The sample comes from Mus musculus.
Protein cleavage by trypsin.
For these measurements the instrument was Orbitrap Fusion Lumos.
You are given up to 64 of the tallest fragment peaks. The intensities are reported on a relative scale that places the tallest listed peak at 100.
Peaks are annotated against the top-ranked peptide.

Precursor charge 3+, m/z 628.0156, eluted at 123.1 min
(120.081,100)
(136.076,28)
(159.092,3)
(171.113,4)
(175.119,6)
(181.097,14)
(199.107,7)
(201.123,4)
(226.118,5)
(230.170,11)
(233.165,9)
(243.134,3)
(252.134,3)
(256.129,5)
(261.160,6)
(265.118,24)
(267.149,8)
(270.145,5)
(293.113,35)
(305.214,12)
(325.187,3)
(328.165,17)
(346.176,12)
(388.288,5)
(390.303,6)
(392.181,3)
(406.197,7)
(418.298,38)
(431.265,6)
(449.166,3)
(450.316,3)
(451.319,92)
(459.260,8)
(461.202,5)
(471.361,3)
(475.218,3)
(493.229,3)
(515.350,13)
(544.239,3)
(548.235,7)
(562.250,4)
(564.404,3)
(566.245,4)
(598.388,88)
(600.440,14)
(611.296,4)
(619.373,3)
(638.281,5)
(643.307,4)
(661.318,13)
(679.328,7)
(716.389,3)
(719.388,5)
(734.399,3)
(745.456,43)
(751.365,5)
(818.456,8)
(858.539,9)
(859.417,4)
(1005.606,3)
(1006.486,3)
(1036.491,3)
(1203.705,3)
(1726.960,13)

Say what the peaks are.
451.32: y1 | 598.39: y2 | 745.46: y3 | 858.54: y4 | 1005.61: y5 | 1203.71: y7 | 293.11: b2 | 406.20: b3 | 493.23: b4 | 679.33: b6 | 475.22: b4-H2O | 562.25: b5-H2O | 661.32: b6-H2O | 859.42: b8-H2O | 1006.49: b9-H2O | 265.12: a2 | 171.11: PT-CO internal | 181.10: PT-H2O internal | 199.11: PT internal | 201.12: IS internal | 233.17: FL-CO internal | 243.13: EI internal | 261.16: FL internal | 328.17: PTF-H2O internal | 346.18: PTF internal | 459.26: PTFL internal | 120.08: imm F | 136.08: imm Y | 305.21: whole tag

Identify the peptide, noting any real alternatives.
{"YEISSVPTFLFFK[+304.2071]": "99%"}